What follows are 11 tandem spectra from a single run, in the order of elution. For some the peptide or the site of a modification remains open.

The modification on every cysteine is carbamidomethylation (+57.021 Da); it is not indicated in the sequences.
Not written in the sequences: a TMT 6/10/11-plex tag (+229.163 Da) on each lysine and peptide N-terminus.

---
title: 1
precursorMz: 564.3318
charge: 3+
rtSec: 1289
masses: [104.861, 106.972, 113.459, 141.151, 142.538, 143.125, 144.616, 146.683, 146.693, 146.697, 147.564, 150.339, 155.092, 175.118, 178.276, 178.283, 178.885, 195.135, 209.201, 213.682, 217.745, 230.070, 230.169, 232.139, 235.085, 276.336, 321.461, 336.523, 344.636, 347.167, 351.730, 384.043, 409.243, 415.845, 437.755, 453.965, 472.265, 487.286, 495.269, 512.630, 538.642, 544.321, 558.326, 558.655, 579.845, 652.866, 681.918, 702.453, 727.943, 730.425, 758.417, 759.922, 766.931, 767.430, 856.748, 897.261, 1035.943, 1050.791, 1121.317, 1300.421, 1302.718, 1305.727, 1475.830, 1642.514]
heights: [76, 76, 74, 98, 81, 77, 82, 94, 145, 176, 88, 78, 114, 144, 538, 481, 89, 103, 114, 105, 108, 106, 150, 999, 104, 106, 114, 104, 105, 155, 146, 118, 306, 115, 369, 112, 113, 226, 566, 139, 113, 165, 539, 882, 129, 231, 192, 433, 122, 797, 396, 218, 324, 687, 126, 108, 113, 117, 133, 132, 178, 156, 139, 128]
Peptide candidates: {"KDNGKNN(deam)GR": 0.90}
Mods: deamidation on N7
Bonds covered: 4 of 8
Explained peaks: 175.118 (y1), 230.169 (whole tag), 232.139 (y2), 347.167 (y3), 351.730 (b2^2), 495.269 (y7^2), 558.326 (precursor-H2O^3), 558.655 (precursor-NH3^3), 702.453 (b2), 730.425 (b7^2)

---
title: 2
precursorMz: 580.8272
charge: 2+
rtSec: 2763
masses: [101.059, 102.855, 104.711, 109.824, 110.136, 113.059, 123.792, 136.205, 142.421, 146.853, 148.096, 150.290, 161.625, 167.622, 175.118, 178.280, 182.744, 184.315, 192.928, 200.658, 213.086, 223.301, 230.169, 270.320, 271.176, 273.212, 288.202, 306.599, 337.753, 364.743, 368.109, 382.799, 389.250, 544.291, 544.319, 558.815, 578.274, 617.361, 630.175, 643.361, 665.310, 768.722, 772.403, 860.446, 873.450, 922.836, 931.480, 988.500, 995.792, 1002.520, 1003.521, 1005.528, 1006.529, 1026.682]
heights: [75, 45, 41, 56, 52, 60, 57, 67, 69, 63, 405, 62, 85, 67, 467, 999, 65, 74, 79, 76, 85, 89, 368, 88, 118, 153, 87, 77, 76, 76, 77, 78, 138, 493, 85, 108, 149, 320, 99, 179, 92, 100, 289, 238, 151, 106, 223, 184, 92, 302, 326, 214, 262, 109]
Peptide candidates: {"AGADVETLR": 0.99}
Mods: only the fixed ones
Bonds covered: 6 of 8
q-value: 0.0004
Cleavage: one end was not made by the enzyme
Explained peaks: 175.118 (y1), 230.169 (whole tag), 271.176 (y2-NH3), 273.212 (a1), 288.202 (y2), 389.250 (y3), 544.291 (b4), 617.361 (y5), 643.361 (b5), 772.403 (b6), 860.446 (y8), 873.450 (b7)

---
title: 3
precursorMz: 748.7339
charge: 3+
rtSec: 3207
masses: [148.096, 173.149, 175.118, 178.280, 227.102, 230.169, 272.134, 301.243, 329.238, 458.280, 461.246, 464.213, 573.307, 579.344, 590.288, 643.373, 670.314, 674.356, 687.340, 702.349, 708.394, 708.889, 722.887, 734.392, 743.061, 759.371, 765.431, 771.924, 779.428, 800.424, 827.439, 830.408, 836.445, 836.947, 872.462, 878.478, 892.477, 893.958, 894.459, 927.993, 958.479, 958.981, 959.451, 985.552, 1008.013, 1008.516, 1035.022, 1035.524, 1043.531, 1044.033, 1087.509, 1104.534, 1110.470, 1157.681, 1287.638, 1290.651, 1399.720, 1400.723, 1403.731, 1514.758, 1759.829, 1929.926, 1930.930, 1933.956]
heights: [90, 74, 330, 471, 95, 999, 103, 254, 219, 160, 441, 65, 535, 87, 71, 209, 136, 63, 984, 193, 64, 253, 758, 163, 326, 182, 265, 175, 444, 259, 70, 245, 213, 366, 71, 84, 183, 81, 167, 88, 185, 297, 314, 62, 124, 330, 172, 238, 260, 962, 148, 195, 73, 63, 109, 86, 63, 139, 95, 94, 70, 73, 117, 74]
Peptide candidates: {"VEDEGAEQKIPEATNR": 0.99}
Mods: only the fixed ones
Bonds covered: 14 of 15
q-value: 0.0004
Cleavage: one end was not made by the enzyme
Explained peaks: 175.118 (y1), 227.102 (int. PE), 230.169 (whole tag), 272.134 (y2-NH3), 301.243 (a1), 329.238 (b1), 458.280 (b2), 461.246 (y4), 573.307 (b3), 579.344 (y8^2), 590.288 (y5), 643.373 (y9^2), 670.314 (y6-NH3), 674.356 (a4), 687.340 (y6), 702.349 (b4), 722.887 (b9^2), 743.061 (precursor-NH3^3), 759.371 (b5), 771.924 (y12^2), 779.428 (b10^2), 800.424 (y7), 827.439 (y13-H2O^2), 830.408 (b6), 836.445 (y13^2), 836.947 (y13^2 iso1), 892.477 (b12^2), 893.958 (y14^2), 894.459 (y14^2 iso1), 927.993 (b13^2), 958.479 (y15^2), 958.981 (y15^2 iso1), 959.451 (b7), 1087.509 (b8), 1157.681 (y8)

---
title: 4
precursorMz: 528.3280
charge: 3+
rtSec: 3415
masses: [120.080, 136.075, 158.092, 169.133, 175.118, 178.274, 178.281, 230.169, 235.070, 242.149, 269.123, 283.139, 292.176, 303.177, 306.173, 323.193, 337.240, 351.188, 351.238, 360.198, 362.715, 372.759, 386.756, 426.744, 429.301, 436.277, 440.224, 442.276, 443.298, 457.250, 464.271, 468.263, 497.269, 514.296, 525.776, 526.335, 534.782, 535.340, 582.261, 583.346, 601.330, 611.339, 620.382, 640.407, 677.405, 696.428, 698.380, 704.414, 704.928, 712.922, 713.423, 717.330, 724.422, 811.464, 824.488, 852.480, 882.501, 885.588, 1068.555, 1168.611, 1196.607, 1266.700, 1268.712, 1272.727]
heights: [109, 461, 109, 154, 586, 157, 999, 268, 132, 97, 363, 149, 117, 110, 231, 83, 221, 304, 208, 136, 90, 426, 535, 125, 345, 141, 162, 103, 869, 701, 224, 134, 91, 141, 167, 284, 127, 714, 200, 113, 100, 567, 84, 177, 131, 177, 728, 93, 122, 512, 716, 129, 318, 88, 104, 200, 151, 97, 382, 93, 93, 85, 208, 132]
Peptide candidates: {"NKALPSPIER": 0.99}
Mods: only the fixed ones
Bonds covered: 8 of 9
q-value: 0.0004
Cleavage: one end was not made by the enzyme
Explained peaks: 158.092 (y1-NH3), 175.118 (y1), 230.169 (whole tag), 351.238 (b2^2), 386.756 (b3^2), 443.298 (b4^2), 497.269 (y4-NH3), 514.296 (y4), 526.335 (b6-H2O^2), 535.340 (b6^2), 601.330 (y5), 620.382 (y9^2), 640.407 (b8^2), 698.380 (y6), 704.928 (b9^2), 811.464 (y7), 882.501 (y8), 885.588 (b4)

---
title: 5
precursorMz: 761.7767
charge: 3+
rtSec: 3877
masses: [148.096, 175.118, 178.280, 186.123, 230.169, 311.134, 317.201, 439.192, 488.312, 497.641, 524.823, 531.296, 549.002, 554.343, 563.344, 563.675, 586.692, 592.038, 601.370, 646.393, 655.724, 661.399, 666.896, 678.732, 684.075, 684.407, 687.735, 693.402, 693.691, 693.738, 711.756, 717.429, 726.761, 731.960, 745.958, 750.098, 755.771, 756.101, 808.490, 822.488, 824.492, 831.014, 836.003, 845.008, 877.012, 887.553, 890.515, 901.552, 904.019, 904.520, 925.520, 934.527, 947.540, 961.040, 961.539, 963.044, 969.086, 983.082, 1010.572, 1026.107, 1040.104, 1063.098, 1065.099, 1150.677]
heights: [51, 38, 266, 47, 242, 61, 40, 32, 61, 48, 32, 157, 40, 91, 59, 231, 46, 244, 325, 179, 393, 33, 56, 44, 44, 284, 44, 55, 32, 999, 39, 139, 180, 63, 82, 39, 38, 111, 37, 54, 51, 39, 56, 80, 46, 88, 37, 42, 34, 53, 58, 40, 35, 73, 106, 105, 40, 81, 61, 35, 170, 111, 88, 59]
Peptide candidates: {"SVDKSTGKPTLYNVS": 0.99}
Mods: only the fixed ones
Bonds covered: 8 of 14
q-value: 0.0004
Cleavage: one end was not made by the enzyme
Explained peaks: 230.169 (whole tag), 317.201 (b1), 531.296 (b3), 745.958 (b8^2), 755.771 (precursor-H2O^3), 756.101 (precursor-NH3^3), 836.003 (b10-H2O^2), 845.008 (b10^2), 877.012 (y12^2), 901.552 (b11^2), 925.520 (y13-H2O^2), 934.527 (y13^2), 983.082 (b12^2), 1040.104 (b13^2)

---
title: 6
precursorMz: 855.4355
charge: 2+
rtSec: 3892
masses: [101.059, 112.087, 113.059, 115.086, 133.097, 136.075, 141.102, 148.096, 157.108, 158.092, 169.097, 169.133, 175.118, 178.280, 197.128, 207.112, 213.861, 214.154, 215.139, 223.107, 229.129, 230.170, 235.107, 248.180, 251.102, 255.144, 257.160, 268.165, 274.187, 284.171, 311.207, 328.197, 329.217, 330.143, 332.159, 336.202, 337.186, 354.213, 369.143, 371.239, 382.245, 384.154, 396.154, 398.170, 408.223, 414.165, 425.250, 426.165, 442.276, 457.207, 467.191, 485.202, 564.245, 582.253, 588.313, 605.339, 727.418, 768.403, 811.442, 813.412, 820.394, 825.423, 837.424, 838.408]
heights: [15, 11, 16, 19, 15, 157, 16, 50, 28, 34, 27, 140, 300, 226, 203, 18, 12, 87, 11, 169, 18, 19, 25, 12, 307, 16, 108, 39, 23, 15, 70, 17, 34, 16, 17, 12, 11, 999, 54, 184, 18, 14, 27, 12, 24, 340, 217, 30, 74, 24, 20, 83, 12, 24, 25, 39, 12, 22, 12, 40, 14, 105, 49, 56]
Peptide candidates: {"GCVGQPNYAYPVR": 0.65}
Explained peaks: 112.087 (Imm-R-NH3), 136.075 (Imm-Y), 157.108 (y1-H2O), 158.092 (y1-NH3), 175.118 (y1), 230.170 (whole tag), 257.160 (y2-NH3), 274.187 (y2), 332.159 (int. AYP), 354.213 (y3-NH3), 371.239 (y3), 398.170 (int. YAY), 588.313 (y5-NH3), 605.339 (y5), 768.403 (y6)

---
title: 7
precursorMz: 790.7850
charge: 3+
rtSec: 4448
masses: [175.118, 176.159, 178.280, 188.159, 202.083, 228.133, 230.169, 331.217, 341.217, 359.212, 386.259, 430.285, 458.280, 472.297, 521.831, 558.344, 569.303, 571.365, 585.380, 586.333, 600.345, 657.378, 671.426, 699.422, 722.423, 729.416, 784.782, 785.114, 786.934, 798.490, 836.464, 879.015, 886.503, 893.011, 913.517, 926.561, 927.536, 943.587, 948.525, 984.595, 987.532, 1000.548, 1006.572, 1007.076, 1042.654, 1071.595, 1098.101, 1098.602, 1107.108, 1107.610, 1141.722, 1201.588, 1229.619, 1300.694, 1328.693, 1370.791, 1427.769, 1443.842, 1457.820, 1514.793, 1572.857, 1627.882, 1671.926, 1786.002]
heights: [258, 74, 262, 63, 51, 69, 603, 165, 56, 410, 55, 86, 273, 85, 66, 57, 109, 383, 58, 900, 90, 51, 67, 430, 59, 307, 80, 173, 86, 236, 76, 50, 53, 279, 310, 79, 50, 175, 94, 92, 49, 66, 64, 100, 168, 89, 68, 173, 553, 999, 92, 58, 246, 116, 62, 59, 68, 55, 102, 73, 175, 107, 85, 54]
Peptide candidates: {"EVQLGESGGELVKPGGSLR": 0.40}
Explained peaks: 175.118 (y1), 202.083 (int. SGG), 228.133 (int. VQ), 230.169 (whole tag), 331.217 (a1), 341.217 (int. VQL), 359.212 (b1), 430.285 (a2), 458.280 (b2), 472.297 (y7^2), 521.831 (y8^2), 558.344 (a3), 586.333 (b3), 671.426 (a4), 699.422 (b4), 784.782 (precursor-H2O^3), 785.114 (precursor-NH3^3), 836.464 (y15^2), 893.011 (b13^2), 926.561 (y7-NH3), 943.587 (y7), 948.525 (y17-NH3^2), 1006.572 (y18^2), 1007.076 (y18^2 iso1), 1042.654 (y8), 1300.694 (a11), 1328.693 (b11), 1427.769 (b12), 1671.926 (y15)

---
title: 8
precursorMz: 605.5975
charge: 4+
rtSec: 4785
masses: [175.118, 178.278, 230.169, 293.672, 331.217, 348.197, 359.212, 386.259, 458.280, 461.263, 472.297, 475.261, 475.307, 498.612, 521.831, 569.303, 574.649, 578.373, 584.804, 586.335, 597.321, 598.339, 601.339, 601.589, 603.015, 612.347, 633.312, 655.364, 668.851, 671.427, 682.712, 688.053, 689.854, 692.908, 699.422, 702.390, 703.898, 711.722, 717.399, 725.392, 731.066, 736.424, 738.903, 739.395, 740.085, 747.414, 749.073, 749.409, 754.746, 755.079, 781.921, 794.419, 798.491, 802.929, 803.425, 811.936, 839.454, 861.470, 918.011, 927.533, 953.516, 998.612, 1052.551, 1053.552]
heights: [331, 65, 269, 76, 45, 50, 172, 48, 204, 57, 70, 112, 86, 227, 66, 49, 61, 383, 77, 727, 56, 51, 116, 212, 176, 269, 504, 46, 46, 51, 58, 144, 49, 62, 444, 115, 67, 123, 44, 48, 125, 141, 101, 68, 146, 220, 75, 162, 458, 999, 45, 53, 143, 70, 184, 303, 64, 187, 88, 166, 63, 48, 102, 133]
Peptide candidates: {"ENLKVLSVKFDDM(ox)R plus a sodium ion in place of a proton (+21.982 Da), site not determined": 0.90}
Explained peaks: 175.118 (y1), 230.169 (whole tag), 331.217 (a1), 359.212 (b1), 472.297 (b4^2), 521.831 (b5^2), 569.303 (b3-NH3), 578.373 (b6^2), 586.335 (b3), 601.339 (precursor-NH3^4), 601.589 (precursor-NH3^4 iso1), 671.427 (b8^2), 749.073 (b13^3), 749.409 (b13^3 iso1)

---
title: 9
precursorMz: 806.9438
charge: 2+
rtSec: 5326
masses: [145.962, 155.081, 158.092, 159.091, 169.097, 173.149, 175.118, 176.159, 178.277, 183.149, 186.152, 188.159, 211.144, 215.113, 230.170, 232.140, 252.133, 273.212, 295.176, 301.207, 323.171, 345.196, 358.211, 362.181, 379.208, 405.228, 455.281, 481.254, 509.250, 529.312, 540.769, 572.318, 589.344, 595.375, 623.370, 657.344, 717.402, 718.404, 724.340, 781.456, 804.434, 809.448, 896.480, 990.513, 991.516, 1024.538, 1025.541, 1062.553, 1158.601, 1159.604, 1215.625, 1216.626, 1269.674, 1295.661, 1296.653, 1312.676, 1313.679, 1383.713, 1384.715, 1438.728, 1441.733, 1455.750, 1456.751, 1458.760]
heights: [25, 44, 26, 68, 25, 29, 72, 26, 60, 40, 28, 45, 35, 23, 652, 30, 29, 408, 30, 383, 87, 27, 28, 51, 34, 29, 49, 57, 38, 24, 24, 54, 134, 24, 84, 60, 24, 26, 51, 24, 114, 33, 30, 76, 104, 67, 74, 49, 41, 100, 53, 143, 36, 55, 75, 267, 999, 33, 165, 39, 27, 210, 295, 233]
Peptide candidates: {"APGPAWSQPLFGR": 0.99}
Mods: only the fixed ones
Bonds covered: 10 of 12
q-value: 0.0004
Cleavage: one end was not made by the enzyme
Explained peaks: 158.092 (y1-NH3), 159.091 (Imm-W), 175.118 (y1), 215.113 (y2-NH3), 230.170 (whole tag), 232.140 (y2), 252.133 (int. PGP), 273.212 (a1), 301.207 (b1), 323.171 (int. PGPA), 358.211 (int. PLF), 362.181 (y3-NH3), 379.208 (y3), 455.281 (b3), 509.250 (int. PGPAW), 572.318 (y5-NH3), 589.344 (y5), 595.375 (a5), 623.370 (b5), 717.402 (y6), 781.456 (a6), 804.434 (y7), 809.448 (b6), 896.480 (b7), 990.513 (y8), 1024.538 (b8), 1025.541 (b8 iso1), 1158.601 (y10), 1215.625 (y11), 1295.661 (y12-NH3), 1312.676 (y12)

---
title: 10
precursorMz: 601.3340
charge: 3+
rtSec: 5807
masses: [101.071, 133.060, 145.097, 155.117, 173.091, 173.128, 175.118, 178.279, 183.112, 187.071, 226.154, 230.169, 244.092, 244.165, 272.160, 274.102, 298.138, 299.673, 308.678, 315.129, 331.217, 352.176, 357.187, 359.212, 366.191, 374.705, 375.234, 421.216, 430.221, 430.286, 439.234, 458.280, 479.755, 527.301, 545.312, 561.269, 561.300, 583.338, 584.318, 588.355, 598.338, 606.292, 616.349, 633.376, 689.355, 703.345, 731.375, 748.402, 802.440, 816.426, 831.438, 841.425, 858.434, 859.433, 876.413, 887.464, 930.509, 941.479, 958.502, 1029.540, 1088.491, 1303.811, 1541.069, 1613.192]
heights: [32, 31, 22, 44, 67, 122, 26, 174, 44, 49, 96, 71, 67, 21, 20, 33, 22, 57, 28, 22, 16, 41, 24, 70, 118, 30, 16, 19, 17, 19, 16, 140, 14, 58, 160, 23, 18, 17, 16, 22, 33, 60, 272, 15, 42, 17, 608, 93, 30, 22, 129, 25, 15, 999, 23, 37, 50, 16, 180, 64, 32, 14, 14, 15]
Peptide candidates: {"SSSDPLALLQADTVR": 0.90}
Mods: only the fixed ones
Bonds covered: 9 of 14
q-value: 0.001
Cleavage: one end was not made by the enzyme
Explained peaks: 101.071 (Imm-Q), 175.118 (y1), 230.169 (whole tag), 375.234 (y3), 561.300 (y5), 606.292 (b4), 689.355 (y6), 703.345 (b5), 802.440 (y7), 816.426 (b6), 887.464 (b7)

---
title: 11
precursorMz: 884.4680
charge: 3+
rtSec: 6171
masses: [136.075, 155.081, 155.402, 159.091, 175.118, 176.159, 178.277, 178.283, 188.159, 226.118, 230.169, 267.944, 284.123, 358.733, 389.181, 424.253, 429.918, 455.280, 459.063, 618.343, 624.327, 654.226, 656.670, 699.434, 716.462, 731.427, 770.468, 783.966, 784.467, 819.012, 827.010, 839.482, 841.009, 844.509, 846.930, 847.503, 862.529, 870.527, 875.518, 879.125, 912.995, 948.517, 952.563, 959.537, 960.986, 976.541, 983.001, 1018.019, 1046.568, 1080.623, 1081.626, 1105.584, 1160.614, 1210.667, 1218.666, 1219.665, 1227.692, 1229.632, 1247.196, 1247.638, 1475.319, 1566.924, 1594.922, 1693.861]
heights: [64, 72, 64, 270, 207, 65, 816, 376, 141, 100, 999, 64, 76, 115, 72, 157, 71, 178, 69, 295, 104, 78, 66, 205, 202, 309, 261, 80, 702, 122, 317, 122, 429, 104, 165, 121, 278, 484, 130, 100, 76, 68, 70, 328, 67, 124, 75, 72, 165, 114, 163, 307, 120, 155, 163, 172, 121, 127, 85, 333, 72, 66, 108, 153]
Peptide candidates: {"PQYLLDSNSWIEEMPSKR": 0.99}
Mods: only the fixed ones
Bonds covered: 14 of 17
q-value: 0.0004
Cleavage: one end was not made by the enzyme
Explained peaks: 136.075 (Imm-Y), 159.091 (Imm-W), 175.118 (y1), 230.169 (whole tag), 358.733 (y4^2), 424.253 (y5^2), 455.280 (b2), 618.343 (b3), 699.434 (y4-NH3), 716.462 (y4), 731.427 (b4), 844.509 (b5), 846.930 (y12^2), 847.503 (y5), 959.537 (b6), 960.986 (y14^2), 976.541 (y6), 1046.568 (b7), 1105.584 (y7), 1160.614 (b8), 1218.666 (y8), 1219.665 (y8 iso1), 1229.632 (b9-H2O), 1247.638 (b9)

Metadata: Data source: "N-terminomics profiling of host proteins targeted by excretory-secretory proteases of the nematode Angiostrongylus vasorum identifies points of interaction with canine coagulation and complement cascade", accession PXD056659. The study covers Canis lupus familiaris and Angiostrongylus vasorum. The sample: material: serum; health: healthy; tmt channels: Angiostrongylus vasorum ESP-treated and PBS control, 5 dogs each; extract: post-polymer N-terminal peptides (TAILS). For digestion, trypsin was used. The fragmentation method was HCD, and the measurements were made on Orbitrap Fusion Lumos.